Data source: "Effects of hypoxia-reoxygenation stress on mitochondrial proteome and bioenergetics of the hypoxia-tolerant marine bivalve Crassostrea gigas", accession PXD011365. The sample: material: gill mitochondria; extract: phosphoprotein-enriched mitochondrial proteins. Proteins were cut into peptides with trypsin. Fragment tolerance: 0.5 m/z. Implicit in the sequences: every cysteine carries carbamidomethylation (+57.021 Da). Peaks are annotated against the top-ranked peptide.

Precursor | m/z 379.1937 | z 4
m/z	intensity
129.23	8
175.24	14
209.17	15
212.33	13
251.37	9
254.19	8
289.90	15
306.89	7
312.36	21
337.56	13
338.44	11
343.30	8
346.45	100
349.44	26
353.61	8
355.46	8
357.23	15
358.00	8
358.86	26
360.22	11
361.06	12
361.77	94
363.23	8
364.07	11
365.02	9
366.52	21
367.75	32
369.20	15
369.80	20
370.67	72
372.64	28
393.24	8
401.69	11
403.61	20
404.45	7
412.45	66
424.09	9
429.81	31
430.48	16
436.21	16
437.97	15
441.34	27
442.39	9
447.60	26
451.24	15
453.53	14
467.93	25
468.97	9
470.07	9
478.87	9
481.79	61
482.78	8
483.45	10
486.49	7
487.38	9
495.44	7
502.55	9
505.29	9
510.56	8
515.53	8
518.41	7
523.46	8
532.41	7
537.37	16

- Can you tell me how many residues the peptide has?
  Residue count: 12.

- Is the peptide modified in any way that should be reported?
  No, none.

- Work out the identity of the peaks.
  175.24 y1 | 441.34 y3 | 467.93 y7²⁺ | 532.41 y8²⁺ | 481.79 y11³⁺ | 209.17 b2 | 451.24 b4 | 412.45 b7²⁺ | 537.37 b9²⁺ | 312.36 y2 or y7³⁺ | 442.39 y3 isotope

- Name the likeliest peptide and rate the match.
  #1 AHEIEKDLHEHR [0.99]

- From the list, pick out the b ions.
  b2, b4, b7 and b9.

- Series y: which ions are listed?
  y1, y3, y7, y8 and y11.

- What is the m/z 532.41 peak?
  The signal at m/z 532.41 corresponds to y8²⁺, namely the last 8 residues (EKDLHEHR), charge 2+.

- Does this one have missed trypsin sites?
  1, after K6.